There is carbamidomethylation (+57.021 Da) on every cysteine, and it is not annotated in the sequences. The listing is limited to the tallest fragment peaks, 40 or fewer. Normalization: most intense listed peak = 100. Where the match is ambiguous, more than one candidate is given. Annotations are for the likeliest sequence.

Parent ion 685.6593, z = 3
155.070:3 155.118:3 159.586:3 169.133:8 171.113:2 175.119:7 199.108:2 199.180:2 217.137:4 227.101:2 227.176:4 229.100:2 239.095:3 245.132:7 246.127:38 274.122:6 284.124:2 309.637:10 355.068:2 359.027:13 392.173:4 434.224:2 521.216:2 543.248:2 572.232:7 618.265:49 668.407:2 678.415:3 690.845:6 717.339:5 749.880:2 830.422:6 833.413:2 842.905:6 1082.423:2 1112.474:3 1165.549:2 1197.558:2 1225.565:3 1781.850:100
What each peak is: 175.119 = y1 +R | 392.173 = y3 +GC | 521.216 = y4 +E | 618.265 = y5 +P | 309.637 = y5^2 | 717.339 = y6 +V | 830.422 = y7 +L | 1165.549 = y10 +E[Cation:Na]AL | 749.880 = y13^2 +FVS | 842.905 = y15^2 +GE | 1781.850 = y16 +P | 274.122 = b2 +CL | 1112.474 = b10 | 1225.565 = b11 +L | 246.127 = a2 | 1197.558 = a11 | 199.108 = internal PE-CO | 199.180 = internal LL-CO | 227.101 = internal PE | 227.176 = internal LL | 284.124 = internal PGE
ID: CLPGEFVSEALLVPEGCR with a sodium ion in place of a proton (+21.982 Da); the site is not settled (prob. 90%)
Measured neutral mass: 2053.956 Da

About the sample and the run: This one is from Homo sapiens. Experimental condition: material: cerebrospinal fluid. The protein sample was treated with trypsin for digestion. Tandem mass spectra were obtained on Q Exactive. Where isotope peaks gave a fragment's charge, it was converted to its singly charged m/z.